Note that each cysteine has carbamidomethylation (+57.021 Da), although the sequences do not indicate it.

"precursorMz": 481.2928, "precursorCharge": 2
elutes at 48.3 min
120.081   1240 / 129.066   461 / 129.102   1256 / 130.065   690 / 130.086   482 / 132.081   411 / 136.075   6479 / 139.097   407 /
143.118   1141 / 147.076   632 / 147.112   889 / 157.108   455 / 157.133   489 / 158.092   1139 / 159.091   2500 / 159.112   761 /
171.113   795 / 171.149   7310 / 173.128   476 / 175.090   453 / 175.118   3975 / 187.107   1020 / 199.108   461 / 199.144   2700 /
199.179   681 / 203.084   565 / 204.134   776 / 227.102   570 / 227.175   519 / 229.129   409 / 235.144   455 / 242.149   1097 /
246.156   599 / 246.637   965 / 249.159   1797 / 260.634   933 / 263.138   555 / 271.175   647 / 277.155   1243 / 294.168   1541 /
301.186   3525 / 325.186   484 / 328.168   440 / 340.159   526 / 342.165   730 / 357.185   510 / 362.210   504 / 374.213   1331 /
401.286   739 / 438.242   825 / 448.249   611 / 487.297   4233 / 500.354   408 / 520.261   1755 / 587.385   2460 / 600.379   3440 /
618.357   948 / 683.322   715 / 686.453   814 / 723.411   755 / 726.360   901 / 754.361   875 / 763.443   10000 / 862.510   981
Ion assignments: {"y1 +R": 175.118, "y2 +A": 246.156, "y3 +Q": 374.213, "y4 +L": 487.297, "y5 +L": 600.379, "y6 +Y": 763.443, "y7 +V": 862.510, "b2 +VV": 199.144, "b3 +Y": 362.210, "y1-H2O": 157.108, "y1-NH3": 158.092, "y2-NH3": 229.129, "y3-NH3": 357.185, "a2": 171.149, "internal LL-CO": 199.179, "internal LL": 227.175, "internal VY-CO": 235.144, "internal LQ": 242.149, "internal YL-CO": 249.159, "internal VY": 263.138, "internal YL": 277.155, "imm. Y": 136.075}
Sequence: VVYLLQAR - 99%
Modified residues: none | Monoisotopic mass: 960.5757 Da | Error: -4.8 ppm | Intensity explained: 57% | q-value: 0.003 | Protein: Kinetochore-associated protein 1 (Kntc1, Q8C3Y4) | Position in protein: 1848-1855 | Species: Mus musculus | Order taken from the database: none

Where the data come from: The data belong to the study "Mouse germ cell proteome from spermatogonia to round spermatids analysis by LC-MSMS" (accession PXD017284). The sample is from Mus musculus. Sample conditions: material: male germ cells; fraction: fraction 5. The sample was digested using trypsin. The instrument was Q Exactive HF, and the fragmentation method was HCD.